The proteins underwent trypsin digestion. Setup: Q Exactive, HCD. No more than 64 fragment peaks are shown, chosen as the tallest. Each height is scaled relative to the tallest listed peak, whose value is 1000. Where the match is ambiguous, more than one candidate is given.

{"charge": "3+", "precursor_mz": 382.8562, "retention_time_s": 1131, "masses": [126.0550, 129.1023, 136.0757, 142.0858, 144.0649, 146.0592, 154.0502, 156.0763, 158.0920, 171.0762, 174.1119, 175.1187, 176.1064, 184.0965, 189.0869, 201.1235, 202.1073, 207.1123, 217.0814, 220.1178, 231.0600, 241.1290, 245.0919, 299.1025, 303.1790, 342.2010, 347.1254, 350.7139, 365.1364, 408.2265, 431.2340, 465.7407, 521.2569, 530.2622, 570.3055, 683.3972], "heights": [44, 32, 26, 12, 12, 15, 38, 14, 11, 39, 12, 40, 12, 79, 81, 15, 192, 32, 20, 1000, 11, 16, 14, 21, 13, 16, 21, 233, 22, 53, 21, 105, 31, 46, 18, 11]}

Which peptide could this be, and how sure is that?
SEDDLRQQR
Confidence: confident, 99%

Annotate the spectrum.
y1-NH3 at 158.0920, y1 at 175.1187, a2 at 189.0869, b2 at 217.0814, y2 at 303.1790, y5-NH3++ at 342.2010, y5++ at 350.7139, y6++ at 408.2265, y3 at 431.2340, y7++ at 465.7407, y8-H2O++ at 521.2569, y8++ at 530.2622, y4-NH3 at 570.3055, y5-NH3 at 683.3972